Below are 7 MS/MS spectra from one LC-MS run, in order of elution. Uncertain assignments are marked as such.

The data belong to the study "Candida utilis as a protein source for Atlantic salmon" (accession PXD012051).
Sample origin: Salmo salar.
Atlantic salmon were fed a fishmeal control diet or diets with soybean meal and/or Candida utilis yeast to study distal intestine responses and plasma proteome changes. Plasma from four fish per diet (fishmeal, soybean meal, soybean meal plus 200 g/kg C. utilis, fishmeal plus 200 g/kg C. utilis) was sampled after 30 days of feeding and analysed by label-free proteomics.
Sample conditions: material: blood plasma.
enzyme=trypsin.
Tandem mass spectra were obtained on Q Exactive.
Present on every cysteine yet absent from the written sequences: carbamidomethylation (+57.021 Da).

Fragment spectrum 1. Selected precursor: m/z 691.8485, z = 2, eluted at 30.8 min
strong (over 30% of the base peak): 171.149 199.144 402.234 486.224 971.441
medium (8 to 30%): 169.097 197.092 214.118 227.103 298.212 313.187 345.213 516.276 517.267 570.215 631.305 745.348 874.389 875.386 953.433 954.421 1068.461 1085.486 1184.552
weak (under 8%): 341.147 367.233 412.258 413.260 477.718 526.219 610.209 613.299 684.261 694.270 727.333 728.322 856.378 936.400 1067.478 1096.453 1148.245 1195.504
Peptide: VVVNPENNN[Deamidated]GPTK (85%) or VVVNPENN[Deamidated]NGPTK (15%)
Monoisotopic mass: 1381.6838 Da; Share of listed intensity explained: 90%; Observed mass: 1381.682 Da
Matched peaks under the best match:
- 171.15: a2
- 199.14: b2
- 214.12: int. VN
- 227.10: int. PE
- 298.21: b3
- 313.19: int. VVN
- 341.15: int. NPE
- 345.21: y3
- 402.23: y4
- 412.26: b4
- 486.22: y9^2
- 517.27: y5
- 570.22: int. PENNN[Deamidated]
- 613.30: y6-H2O
- 631.31: y6
- 727.33: y7-H2O
- 728.32: y7-NH3
- 745.35: y7
- 856.38: y8-H2O
- 874.39: y8
- 875.39: y8 isotope
- 953.43: y9-H2O
- 954.42: y9-NH3
- 971.44: y9
- 1067.48: y10-H2O
- 1068.46: y10-NH3
- 1085.49: y10
- 1184.55: y11

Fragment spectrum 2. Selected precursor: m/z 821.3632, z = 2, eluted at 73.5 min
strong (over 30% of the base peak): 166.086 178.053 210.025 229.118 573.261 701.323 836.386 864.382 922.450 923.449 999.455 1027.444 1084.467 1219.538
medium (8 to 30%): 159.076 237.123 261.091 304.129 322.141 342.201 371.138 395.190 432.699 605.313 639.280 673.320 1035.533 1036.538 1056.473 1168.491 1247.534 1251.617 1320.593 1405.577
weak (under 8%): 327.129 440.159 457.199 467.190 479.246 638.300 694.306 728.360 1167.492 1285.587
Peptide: ARSEEQYYGYTGAF (99%)
Monoisotopic mass: 1640.7107 Da; Share of listed intensity explained: 60%; Observed mass: 1640.712 Da
Matched peaks:
- 159.08: int. TG
- 166.09: y1
- 237.12: y2
- 304.13: int. GYT-H2O
- 322.14: int. GYT
- 395.19: y4
- 432.70: b7^2
- 573.26: b5
- 673.32: a6
- 694.31: b12-H2O^2
- 701.32: b6
- 836.39: a7
- 864.38: b7
- 999.46: a8
- 1027.44: b8
- 1056.47: a9
- 1084.47: b9
- 1219.54: a10
- 1247.53: b10
- 1405.58: b12

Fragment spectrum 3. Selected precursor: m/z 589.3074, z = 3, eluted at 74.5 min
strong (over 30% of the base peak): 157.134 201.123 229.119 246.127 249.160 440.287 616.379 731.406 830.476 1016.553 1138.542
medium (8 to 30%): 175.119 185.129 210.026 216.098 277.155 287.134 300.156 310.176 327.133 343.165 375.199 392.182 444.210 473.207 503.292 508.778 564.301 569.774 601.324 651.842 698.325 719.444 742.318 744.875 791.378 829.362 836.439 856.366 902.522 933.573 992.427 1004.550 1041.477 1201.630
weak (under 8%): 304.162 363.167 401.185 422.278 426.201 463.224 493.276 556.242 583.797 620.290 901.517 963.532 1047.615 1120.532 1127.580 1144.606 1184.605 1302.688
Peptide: YLDATGQWVDLKAER isolated at M+1 (90%)
Monoisotopic mass: 1763.8842 Da; Share of listed intensity explained: 54%; Observed mass: 1764.900 Da (M+1 peak)
Matched peaks:
- 175.12: y1
- 201.12: int. LD-CO
- 229.12: int. LD
- 249.16: a2
- 277.16: b2
- 287.13: y2-NH3
- 300.16: int. LDA
- 304.16: y2
- 375.20: y3
- 392.18: b3
- 401.19: int. WVD
- 463.22: b4
- 503.29: y4
- 508.78: y8^2
- 564.30: y9-NH3^2
- 601.32: y10^2
- 616.38: y5
- 651.84: y11^2
- 731.41: y6
- 744.88: y13^2
- 830.48: y7
- 1016.55: y8
- 1127.58: y9-NH3
- 1144.61: y9
- 1184.61: y10-NH3
- 1201.63: y10
- 1302.69: y11

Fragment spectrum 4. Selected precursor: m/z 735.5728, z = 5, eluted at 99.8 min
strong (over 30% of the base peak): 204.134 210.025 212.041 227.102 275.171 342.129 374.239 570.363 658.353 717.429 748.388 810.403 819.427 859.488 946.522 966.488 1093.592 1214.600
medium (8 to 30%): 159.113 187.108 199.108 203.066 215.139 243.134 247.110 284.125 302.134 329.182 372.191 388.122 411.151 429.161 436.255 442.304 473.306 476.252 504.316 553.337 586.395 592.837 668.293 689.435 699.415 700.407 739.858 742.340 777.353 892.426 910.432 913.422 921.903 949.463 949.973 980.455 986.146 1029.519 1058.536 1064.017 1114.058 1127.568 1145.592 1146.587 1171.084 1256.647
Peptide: KITVQFPEDSVSDVTQNHFDKYFSGSELVVAGK isolated at M+2 (98%)
Monoisotopic mass: 3670.8155 Da; Share of listed intensity explained: 66%; Observed mass: 3672.828 Da (M+2 peak)
Matched peaks:
- 187.11: y2-NH3
- 199.11: int. PE-CO
- 203.07: int. DS
- 204.13: y2
- 215.14: int. IT
- 227.10: int. PE
- 243.13: int. EL
- 275.17: y3
- 284.13: int. DSV-H2O
- 302.13: int. DSV
- 329.18: int. TVQ
- 342.13: int. PED
- 374.24: y4
- 429.16: int. PEDS
- 442.30: b4
- 473.31: y5
- 476.25: int. TVQF
- 553.34: b5-NH3
- 570.36: b5
- 586.40: y6
- 689.44: a6
- 699.42: b6-H2O
- 700.41: b6-NH3
- 717.43: b6
- 859.49: y9
- 910.43: y25^3
- 946.52: y10
- 949.46: y17^2
- 949.97: y17^2 isotope
- 1058.54: b9
- 1064.02: y19^2
- 1093.59: y11
- 1127.57: b10-H2O
- 1145.59: b10
- 1146.59: b10 isotope
- 1171.08: y21^2
- 1214.60: y22^2
- 1256.65: y12

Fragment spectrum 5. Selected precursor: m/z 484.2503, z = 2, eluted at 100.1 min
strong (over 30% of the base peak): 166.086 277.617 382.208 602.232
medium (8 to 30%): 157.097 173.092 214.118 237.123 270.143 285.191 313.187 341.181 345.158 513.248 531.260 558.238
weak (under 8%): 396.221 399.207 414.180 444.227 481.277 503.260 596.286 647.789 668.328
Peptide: VGGVMSVTAF (99%)
Monoisotopic mass: 966.4845 Da; Share of listed intensity explained: 59%; Observed mass: 966.486 Da
Matched peaks:
- 157.10: b2
- 166.09: y1
- 173.09: int. TA
- 214.12: b3
- 237.12: y2
- 285.19: a4
- 313.19: b4
- 345.16: int. GGVM
- 444.23: b5
- 513.25: b6-H2O
- 531.26: b6

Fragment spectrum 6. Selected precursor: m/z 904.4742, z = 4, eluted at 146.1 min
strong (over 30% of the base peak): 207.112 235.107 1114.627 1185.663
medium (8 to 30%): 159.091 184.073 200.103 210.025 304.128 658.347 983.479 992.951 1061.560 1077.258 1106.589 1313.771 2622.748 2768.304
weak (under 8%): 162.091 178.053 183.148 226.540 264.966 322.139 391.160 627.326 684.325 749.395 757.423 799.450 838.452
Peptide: SFSSFSALRPFLM[Oxidation]ILWSDQAKAPLFVGRVTEP isolated at M+1 (60%) or SFSSFSALRPFLM[Oxidation]ILWSDQ[Deamidated]AKAPLFVGRVTEP (20%) or SFSSFSALRPFLMILW[Oxidation]SDQAKAPLFVGRVTEP isolated at M+1 (5%)
Observed mass: 3613.868 Da (M+1 peak)
Matched peaks under the best match:
- 159.09: immonium W
- 200.10: int. QA
- 207.11: a2
- 235.11: b2
- 304.13: b3-H2O
- 322.14: b3
- 391.16: b4-H2O
- 658.35: y6
- 757.42: y7
- 983.48: b9
- 1114.63: y10
- 1185.66: y11
- 1313.77: y12

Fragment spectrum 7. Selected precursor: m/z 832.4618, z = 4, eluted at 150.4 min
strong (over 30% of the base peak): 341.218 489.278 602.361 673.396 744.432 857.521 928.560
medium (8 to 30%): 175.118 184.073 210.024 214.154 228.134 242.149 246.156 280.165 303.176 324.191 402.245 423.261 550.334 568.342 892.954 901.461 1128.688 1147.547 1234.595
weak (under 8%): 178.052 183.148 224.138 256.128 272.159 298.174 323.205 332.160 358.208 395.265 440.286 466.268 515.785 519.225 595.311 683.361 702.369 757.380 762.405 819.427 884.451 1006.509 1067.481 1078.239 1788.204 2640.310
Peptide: QLVVQPDNQGKNVFFSPLSVSLALAALSVGAR isolated at M+1 (95%)
Monoisotopic mass: 3324.8194 Da; Share of listed intensity explained: 81%; Observed mass: 3325.818 Da (M+1 peak)
Matched peaks:
- 175.12: y1
- 214.15: a2
- 224.14: b2-H2O
- 228.13: int. VQ
- 242.15: b2
- 246.16: y2
- 272.16: int. SLA
- 280.17: int. SPL-H2O
- 298.17: int. SPL
- 303.18: y3
- 323.21: b3-H2O
- 324.19: b3-NH3
- 332.16: int. FSP
- 341.22: b3
- 402.25: y4
- 423.26: b4-NH3
- 440.29: b4
- 489.28: y5
- 550.33: b5-H2O
- 568.34: b5
- 595.31: b11-H2O^2
- 602.36: y6
- 673.40: y7
- 702.37: b13-NH3^2
- 744.43: y8
- 762.41: b7-H2O
- 857.52: y9
- 892.95: b16-NH3^2
- 901.46: b16^2
- 928.56: y10
- 1128.69: y12